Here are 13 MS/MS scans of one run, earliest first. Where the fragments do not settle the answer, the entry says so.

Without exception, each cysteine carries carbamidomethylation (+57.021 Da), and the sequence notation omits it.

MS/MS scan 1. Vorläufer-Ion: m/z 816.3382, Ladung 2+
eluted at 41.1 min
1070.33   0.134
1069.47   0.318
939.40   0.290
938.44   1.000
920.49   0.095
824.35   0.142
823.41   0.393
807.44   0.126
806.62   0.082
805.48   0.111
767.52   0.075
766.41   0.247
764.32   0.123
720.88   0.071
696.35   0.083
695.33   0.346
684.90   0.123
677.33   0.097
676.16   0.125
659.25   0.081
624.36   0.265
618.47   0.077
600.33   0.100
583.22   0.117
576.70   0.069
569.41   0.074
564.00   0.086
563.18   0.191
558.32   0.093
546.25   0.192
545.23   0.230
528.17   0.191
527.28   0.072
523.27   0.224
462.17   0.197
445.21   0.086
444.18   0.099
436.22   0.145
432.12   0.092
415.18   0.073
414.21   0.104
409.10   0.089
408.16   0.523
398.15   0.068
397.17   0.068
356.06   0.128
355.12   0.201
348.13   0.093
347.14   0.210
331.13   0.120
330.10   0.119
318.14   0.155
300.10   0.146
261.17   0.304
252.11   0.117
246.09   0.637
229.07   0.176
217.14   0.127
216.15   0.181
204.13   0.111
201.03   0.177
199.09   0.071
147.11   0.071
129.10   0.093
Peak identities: 147.11 -> y1 +K, 204.13 -> y2 +G, 261.17 -> y3 +G, 408.16 -> y4 +F, 523.27 -> y5 +D, 624.36 -> y6 +T, 695.33 -> y7 +A, 766.41 -> y8 +A, 823.41 -> y9 +G, 938.44 -> y10 +N(deam), 1069.47 -> y11 +M, 246.09 -> b2 +MN, 347.14 -> b3 +T, 462.17 -> b4 +D, 563.18 -> b5 +T, 129.10 -> y1-18, 576.70 -> y12-18^2, 229.07 -> b2-17, 330.10 -> b3-17, 444.18 -> b4-18, 545.23 -> b5-18, 676.16 -> b6-18, 807.44 -> p-18^2, 409.10 -> y4 M+1, 564.00 -> b5 M+1, 696.35 -> y7 M+1, 767.52 -> y8 M+1, 824.35 -> y9 M+1, 939.40 -> y10 M+1, 1070.33 -> y11 M+1
First choice: MNTDTMN(deam)GAATDFGGK - highly likely, 90%

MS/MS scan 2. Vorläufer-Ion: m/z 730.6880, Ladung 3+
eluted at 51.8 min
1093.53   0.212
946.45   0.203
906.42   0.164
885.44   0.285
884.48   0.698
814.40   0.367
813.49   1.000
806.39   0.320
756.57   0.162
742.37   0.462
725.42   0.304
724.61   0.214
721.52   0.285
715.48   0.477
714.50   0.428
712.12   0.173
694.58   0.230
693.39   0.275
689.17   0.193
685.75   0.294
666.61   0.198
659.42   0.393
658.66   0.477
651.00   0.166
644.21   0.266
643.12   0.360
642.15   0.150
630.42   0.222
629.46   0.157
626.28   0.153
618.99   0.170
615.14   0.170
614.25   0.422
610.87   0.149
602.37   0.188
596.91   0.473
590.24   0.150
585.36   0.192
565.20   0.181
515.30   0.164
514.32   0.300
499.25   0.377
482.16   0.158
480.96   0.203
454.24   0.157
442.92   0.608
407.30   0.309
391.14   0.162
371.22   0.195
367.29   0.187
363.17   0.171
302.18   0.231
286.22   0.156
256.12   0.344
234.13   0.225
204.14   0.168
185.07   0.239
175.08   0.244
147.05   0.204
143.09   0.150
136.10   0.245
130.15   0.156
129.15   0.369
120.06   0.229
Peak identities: 147.05 -> y1 +K, 234.13 -> y2 +S, 371.22 -> y3 +H, 499.25 -> y4 +Q, 614.25 -> y5 +D, 742.37 -> y6 +Q, 813.49 -> y7 +A, 407.30 -> y7^2, 884.48 -> y8 +A, 442.92 -> y8^2, 643.12 -> y12^2, 565.20 -> b5, 693.39 -> b6 +Q, 806.39 -> b7 +I, 596.91 -> b11^2, 689.17 -> b13^2 +LA, 129.15 -> y1-18, 185.07 -> b2-18, 256.12 -> b3-18, 715.48 -> b14-18^2, 175.08 -> a2, 585.36 -> y11^2 or y16^3, 136.10 -> Imm-Y, 615.14 -> y5 M+1, 814.40 -> y7 M+1, 885.44 -> y8 M+1
First choice: N(deam)SAYKQIVDDGLAAQDQHSK picked at isotope +1 - highly likely, 90%

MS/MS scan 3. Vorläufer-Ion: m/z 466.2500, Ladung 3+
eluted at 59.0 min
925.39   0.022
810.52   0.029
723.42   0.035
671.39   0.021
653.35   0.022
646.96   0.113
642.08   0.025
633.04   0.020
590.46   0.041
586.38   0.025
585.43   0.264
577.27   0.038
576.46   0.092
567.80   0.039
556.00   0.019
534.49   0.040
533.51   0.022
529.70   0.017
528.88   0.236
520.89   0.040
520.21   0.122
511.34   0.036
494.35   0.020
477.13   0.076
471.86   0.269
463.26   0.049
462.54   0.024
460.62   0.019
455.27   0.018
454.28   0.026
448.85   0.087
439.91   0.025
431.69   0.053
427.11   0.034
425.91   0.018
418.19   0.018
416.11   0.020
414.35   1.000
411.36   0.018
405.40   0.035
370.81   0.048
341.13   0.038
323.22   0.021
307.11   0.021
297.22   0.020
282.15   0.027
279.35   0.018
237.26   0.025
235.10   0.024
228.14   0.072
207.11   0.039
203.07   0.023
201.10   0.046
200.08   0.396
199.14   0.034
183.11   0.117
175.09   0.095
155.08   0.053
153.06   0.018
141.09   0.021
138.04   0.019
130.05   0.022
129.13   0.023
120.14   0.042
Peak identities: 175.09 -> y1 +R, 494.35 -> y3 +YR, 370.81 -> y5^2 +FV, 414.35 -> y6^2 +S, 471.86 -> y7^2 +N(deam), 528.88 -> y8^2 +N, 585.43 -> y9^2 +L, 642.08 -> y10^2 +L, 228.14 -> b2 +NL, 341.13 -> b3 +L, 323.22 -> b3-18, 200.08 -> a2, 520.21 -> y8-17^2 or y8-18^2, 576.46 -> y9-18^2 or y4-17, 120.14 -> Imm-F
First choice: NLLNN(deam)SFVYRR - highly likely, 90%

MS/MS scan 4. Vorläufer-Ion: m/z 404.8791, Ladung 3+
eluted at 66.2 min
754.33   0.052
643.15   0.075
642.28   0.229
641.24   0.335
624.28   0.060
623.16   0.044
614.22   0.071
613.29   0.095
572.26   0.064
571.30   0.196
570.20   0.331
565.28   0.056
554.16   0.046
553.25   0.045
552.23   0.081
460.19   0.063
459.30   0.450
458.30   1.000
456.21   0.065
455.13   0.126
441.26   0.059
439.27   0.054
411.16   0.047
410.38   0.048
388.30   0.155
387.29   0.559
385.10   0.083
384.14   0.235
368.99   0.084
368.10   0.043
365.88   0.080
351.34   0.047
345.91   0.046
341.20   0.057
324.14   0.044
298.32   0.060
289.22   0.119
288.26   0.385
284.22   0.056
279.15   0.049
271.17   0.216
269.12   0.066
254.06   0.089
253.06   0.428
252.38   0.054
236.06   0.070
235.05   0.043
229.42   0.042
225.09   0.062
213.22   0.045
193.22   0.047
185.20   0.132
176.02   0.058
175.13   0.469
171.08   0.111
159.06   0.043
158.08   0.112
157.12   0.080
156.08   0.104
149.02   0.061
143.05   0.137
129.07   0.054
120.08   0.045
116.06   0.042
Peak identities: 175.13 -> y1 +R, 288.26 -> y2 +L, 387.29 -> y3 +V, 458.30 -> y4 +A, 253.06 -> b2 +DH, 384.14 -> b3 +M, 455.13 -> b4 +A, 570.20 -> b5 +D, 641.24 -> b6 +A, 754.33 -> b7 +L, 158.08 -> y1-17, 271.17 -> y2-17, 441.26 -> y4-17, 235.05 -> b2-18, 552.23 -> b5-18, 225.09 -> a2, 385.10 -> b3 M+1, 388.30 -> y3 M+1
First choice: DHMADALAVLR picked at isotope +1 - almost certain, 99%

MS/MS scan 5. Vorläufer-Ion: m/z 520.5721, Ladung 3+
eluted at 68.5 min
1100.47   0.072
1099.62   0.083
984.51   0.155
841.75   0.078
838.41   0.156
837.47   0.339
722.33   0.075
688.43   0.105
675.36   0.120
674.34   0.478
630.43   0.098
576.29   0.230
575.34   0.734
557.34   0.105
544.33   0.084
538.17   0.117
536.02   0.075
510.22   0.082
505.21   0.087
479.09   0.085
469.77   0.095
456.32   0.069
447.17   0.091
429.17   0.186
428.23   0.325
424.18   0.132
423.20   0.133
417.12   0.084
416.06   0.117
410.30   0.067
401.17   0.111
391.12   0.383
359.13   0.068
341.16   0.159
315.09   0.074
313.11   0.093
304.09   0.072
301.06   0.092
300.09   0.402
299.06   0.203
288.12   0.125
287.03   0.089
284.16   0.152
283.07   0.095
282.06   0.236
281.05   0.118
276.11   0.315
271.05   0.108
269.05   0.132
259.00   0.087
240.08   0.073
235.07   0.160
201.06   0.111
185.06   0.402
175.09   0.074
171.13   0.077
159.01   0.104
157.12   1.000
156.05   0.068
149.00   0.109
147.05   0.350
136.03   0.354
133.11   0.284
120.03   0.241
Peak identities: 147.05 -> y1 +K, 284.16 -> y2 +H, 341.16 -> y3 +G, 171.13 -> y3^2, 428.23 -> y4 +S, 575.34 -> y5 +F, 674.34 -> y6 +V, 837.47 -> y7 +Y, 1099.62 -> y9 +DF, 630.43 -> y10^2 +C, 185.06 -> b2 +AL, 300.09 -> b3 +D, 722.33 -> b6 +CDF, 282.06 -> b3-18, 157.12 -> a2, 288.12 -> y5^2 or b5^2, 984.51 -> y8 or b8, 120.03 -> Imm-F, 136.03 -> Imm-Y, 576.29 -> y5 M+1, 675.36 -> y6 M+1, 838.41 -> y7 M+1, 1100.47 -> y9 M+1
First choice: ALDCDFYVFSGHK picked at isotope +1 - almost certain, 99%

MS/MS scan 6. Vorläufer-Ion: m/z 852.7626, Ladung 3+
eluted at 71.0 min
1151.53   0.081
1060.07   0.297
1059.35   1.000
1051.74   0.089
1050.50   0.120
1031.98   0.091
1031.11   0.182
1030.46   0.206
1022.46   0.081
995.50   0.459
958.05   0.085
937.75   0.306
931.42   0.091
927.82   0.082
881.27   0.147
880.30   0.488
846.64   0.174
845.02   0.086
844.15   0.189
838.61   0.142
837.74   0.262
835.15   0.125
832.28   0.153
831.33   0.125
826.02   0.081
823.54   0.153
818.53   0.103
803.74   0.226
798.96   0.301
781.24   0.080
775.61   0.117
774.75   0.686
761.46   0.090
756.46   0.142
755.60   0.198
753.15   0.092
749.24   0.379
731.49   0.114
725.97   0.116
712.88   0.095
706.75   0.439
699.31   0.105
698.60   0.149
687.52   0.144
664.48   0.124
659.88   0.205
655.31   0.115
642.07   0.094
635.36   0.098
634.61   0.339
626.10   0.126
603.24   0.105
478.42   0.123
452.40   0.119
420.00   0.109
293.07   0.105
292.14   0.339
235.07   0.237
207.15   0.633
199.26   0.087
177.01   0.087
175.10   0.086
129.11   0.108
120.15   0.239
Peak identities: 175.10 -> y1 +R, 634.61 -> y10^2, 698.60 -> y11^2 +K, 749.24 -> y12^2 +T, 880.30 -> y14^2 +YV, 937.75 -> y15^2 +D, 995.50 -> y16^2 +D, 1030.46 -> y17^2 +A, 687.52 -> y17^3, 706.75 -> y18^3 +G, 755.60 -> y19^3 +F, 774.75 -> y20^3 +G, 823.54 -> y21^3 +F, 235.07 -> b2 +SF, 292.14 -> b3 +G, 207.15 -> a2, 1059.35 -> b10 or y18^2, 846.64 -> p-18^3, 120.15 -> Imm-F
First choice: SFGFGADDYVTKPFHREELIAR picked at isotope +1 - almost certain, 99%

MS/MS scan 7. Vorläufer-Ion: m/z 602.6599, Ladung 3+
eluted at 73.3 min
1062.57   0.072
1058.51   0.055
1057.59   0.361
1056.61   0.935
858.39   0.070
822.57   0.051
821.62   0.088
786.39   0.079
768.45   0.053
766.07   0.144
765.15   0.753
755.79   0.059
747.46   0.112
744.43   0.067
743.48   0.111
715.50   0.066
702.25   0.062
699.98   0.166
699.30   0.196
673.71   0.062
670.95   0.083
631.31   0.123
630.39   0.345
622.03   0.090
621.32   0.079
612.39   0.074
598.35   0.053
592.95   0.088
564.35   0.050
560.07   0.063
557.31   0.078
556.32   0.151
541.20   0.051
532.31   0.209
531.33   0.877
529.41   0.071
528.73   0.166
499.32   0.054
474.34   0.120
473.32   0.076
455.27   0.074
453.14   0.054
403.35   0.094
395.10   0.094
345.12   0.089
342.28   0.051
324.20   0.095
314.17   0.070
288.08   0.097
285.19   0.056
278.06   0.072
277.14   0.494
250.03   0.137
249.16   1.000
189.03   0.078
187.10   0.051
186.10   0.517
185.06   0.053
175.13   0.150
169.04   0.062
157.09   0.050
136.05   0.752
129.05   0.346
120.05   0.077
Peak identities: 175.13 -> y1 +R, 403.35 -> y3 +VE, 474.34 -> y4 +A, 531.33 -> y5 +G, 630.39 -> y6 +V, 743.48 -> y7 +I, 858.39 -> y8 +D, 1056.61 -> y10 +PT, 528.73 -> y10^2, 592.95 -> y11^2 +K, 670.95 -> y13^2 +VG, 699.30 -> y14^2 +G, 765.15 -> y15^2 +M, 821.62 -> y16^2 +L, 277.14 -> b2 +YL, 564.35 -> b5 +MGV, 621.32 -> b6 +G, 1062.57 -> b10, 157.09 -> y1-18, 249.16 -> a2, 136.05 -> Imm-Y, 532.31 -> y5 M+1, 631.31 -> y6 M+1, 744.43 -> y7 M+1, 1057.59 -> y10 M+1
First choice: YLMGVGKPTDIVGAVER picked at isotope +1 - almost certain, 99%

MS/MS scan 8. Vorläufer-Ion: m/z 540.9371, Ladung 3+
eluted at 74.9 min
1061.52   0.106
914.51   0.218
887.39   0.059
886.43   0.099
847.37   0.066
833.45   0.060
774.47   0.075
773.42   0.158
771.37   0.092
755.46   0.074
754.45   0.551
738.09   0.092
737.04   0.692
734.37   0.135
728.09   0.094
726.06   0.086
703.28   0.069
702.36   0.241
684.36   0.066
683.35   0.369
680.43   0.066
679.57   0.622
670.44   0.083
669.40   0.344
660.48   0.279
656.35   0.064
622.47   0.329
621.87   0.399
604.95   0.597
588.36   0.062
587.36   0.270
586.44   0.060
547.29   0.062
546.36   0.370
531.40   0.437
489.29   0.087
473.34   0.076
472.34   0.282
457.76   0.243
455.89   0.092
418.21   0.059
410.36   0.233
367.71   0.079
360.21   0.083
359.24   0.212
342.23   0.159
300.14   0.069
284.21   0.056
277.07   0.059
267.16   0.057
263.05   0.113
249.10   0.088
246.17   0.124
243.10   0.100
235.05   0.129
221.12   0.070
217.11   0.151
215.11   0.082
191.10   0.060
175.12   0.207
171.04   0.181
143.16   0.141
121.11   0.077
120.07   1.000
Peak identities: 175.12 -> y1 +R, 246.17 -> y2 +A, 359.24 -> y3 +I, 472.34 -> y4 +L, 587.36 -> y5 +D, 702.36 -> y6 +D, 773.42 -> y7 +A, 886.43 -> y8 +I, 586.44 -> y10^2 +RE, 621.87 -> y11^2 +A, 679.57 -> y12^2 +D, 737.04 -> y13^2 +D, 263.05 -> b2 +FD, 734.37 -> b6, 367.71 -> b6^2, 847.37 -> b7 +I, 342.23 -> y3-17, 728.09 -> y13-18^2, 235.05 -> a2, 120.07 -> Imm-F, 473.34 -> y4 M+1, 588.36 -> y5 M+1, 703.28 -> y6 M+1, 774.47 -> y7 M+1, 887.39 -> y8 M+1
First choice: FDDAREIADDLIAR picked at isotope +1 - highly likely, 90%

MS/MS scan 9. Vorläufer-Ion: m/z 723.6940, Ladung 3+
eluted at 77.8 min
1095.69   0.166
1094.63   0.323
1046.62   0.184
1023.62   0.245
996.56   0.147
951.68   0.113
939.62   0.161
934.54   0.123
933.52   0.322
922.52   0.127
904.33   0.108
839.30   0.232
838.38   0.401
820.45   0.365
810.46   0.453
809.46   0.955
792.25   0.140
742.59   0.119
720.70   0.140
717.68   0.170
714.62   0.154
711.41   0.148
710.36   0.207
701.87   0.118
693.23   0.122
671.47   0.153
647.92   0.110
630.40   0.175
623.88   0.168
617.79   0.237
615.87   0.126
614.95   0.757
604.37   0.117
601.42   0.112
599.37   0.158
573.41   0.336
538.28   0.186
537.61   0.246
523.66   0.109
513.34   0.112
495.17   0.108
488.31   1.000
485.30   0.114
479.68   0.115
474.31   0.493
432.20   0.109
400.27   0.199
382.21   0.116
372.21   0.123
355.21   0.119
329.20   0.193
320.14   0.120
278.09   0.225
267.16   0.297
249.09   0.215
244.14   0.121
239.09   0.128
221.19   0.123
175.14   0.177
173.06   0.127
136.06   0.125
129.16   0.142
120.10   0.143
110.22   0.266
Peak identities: 175.14 -> y1 +R, 485.30 -> y3 +FY, 599.37 -> y5 +GG, 809.46 -> y7 +PI, 922.52 -> y8 +L, 1023.62 -> y9 +T, 1094.63 -> y10 +A, 951.68 -> y17^2, 267.16 -> b2 +HE, 710.36 -> b6, 838.38 -> b7 +Q, 488.31 -> b8^2 +H, 573.41 -> b10^2 +VA, 623.88 -> b11^2 +T, 249.09 -> b2-18, 820.45 -> b7-18, 614.95 -> b11-18^2, 671.47 -> b12-18^2, 239.09 -> a2, 320.14 -> b3-18 or y2-18, 717.68 -> p-18^3, 120.10 -> Imm-F, 136.06 -> Imm-Y, 810.46 -> y7 M+1, 839.30 -> b7 M+1, 1095.69 -> y10 M+1
First choice: HEAAWDQHVATLPIGGFYR picked at isotope +1 - almost certain, 99%

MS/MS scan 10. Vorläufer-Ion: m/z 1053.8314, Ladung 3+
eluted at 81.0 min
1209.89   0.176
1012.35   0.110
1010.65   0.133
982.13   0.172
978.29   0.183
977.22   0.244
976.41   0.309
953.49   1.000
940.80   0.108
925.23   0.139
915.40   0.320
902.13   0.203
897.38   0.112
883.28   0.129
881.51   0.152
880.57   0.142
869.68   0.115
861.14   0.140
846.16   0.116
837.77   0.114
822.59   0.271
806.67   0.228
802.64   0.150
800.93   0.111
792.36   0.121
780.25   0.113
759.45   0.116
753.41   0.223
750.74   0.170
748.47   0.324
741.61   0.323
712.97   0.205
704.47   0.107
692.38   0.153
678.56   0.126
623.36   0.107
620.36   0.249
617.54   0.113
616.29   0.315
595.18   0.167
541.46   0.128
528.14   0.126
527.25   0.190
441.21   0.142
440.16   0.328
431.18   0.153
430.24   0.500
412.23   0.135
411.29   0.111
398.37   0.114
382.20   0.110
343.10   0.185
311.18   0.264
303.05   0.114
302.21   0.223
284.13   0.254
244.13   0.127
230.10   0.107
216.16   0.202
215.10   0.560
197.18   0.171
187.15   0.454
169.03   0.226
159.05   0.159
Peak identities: 343.10 -> y3 +PAR, 430.24 -> y4 +S, 616.29 -> y5 +W, 753.41 -> y6 +H, 881.51 -> y8 +GA, 620.36 -> y11^2 +TQE, 712.97 -> y13^2 +AN, 748.47 -> y14^2 +A, 915.40 -> y16^2 +WF, 1209.89 -> y21^2, 953.49 -> y25^3, 215.10 -> b2 +TL, 302.21 -> b3 +S, 412.23 -> y4-18, 197.18 -> b2-18, 284.13 -> b3-18, 187.15 -> a2, 159.05 -> Imm-W, 431.18 -> y4 M+1
First choice: TLSPVNEPNTNYWFAANTQEGAHWSPAR picked at isotope +1 - highly likely, 95%

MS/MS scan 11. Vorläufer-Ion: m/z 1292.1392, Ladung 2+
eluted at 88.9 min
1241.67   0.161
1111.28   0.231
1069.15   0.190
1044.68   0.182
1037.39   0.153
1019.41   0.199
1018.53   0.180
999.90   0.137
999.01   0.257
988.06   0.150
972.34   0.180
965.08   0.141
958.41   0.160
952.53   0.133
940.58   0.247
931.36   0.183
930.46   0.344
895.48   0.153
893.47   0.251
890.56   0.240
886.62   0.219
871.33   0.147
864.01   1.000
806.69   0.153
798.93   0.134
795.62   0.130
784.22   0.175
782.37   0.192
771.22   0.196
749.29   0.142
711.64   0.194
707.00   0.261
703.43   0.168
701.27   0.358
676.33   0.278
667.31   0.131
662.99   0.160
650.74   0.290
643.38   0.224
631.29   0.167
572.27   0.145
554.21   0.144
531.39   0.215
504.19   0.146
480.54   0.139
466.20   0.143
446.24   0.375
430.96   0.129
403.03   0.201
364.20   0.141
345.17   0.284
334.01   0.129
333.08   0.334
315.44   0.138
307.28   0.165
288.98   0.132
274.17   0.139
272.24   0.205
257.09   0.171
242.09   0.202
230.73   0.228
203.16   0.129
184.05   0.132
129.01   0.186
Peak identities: 274.17 -> y2 +VR, 345.17 -> y3 +A, 531.39 -> y5 +AD, 701.27 -> y7 +GL, 930.46 -> y10 +AAS, 572.27 -> y13^2 +GGV, 504.19 -> b4, 676.33 -> b6 +GD, 257.09 -> y2-17, 203.16 -> a2, 931.36 -> y10 M+1
First choice: MVICGDPNQVDLPGGVAASGLADAVR picked at isotope +1 - about even, 50%; or none of these - about even, 50%

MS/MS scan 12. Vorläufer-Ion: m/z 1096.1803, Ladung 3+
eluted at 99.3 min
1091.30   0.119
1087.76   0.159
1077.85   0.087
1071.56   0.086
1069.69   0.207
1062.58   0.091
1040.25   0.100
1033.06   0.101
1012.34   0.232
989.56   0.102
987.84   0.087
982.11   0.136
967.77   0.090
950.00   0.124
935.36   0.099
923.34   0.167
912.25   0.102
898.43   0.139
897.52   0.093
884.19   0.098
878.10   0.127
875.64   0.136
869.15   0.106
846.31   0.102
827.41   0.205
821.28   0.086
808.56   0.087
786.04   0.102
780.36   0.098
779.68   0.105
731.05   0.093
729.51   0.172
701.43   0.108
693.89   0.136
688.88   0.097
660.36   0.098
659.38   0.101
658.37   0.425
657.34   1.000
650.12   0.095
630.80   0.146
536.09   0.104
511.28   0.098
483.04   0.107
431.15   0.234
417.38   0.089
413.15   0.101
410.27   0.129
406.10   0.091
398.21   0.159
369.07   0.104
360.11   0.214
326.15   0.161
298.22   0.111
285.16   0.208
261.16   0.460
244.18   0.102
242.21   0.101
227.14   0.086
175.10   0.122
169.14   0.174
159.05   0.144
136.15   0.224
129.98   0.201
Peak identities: 261.16 -> y2 +NK, 360.11 -> y3 +V, 431.15 -> y4 +A, 657.34 -> y6 +PE, 827.41 -> y8 +GL, 1012.34 -> y10 +GQ, 1069.69 -> y11 +G, 731.05 -> y14^2 +VEY, 779.68 -> y15^2 +P, 821.28 -> b15^2, 413.15 -> y4-18, 136.15 -> Imm-Y, 159.05 -> Imm-W, 658.37 -> y6 M+1
First choice: EAYSQFCEGGWAALASPVEYGGQGLPEAVNK picked at isotope +1 - highly likely, 90%

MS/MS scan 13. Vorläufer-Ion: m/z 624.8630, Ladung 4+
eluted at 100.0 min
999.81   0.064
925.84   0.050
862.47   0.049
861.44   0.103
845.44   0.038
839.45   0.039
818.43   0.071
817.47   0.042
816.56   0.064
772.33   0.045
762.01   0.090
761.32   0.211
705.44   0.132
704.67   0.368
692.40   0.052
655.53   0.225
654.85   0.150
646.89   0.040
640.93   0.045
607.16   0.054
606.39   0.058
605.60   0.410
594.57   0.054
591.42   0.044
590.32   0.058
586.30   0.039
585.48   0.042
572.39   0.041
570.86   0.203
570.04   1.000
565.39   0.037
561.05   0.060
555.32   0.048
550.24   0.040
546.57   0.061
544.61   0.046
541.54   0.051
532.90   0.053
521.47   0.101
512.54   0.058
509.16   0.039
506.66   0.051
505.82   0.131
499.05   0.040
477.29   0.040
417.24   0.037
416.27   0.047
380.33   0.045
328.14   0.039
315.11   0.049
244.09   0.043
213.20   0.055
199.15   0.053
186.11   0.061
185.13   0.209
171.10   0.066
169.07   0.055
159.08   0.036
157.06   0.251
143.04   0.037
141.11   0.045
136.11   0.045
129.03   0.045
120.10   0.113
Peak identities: 416.27 -> y3 +LRK, 816.56 -> y7, 521.47 -> y9^2 +PK, 570.04 -> y10^2 +P, 605.60 -> y11^2 +A, 654.85 -> y12^2 +V, 704.67 -> y13^2 +V, 761.32 -> y14^2 +I, 861.44 -> y16^2 +SL, 185.13 -> b2 +AL, 157.06 -> a2, 120.10 -> Imm-F
First choice: ALANEFESLIVVAPPKTLGELRK picked at isotope +1 - almost certain, 99%

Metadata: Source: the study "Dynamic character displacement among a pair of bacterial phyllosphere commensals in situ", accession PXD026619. Species listed for the study: Rhizobium sp. Leaf68 and Sphingomonas sp. Leaf257. Two leaf commensal bacteria, Sphingomonas Leaf257 and Rhizobium Leaf68, were recovered from Arabidopsis phyllosphere after mono- or co-colonization and their proteomes compared. Growth on agar served as a reference to in planta conditions. The aim was to test whether co-occurrence shifts proteome allocation. The proteins had been digested by trypsin. The fragmentation method was HCD, and the measurements were made on Orbitrap Fusion. The fragment scans are low resolution (about ±0.5 m/z).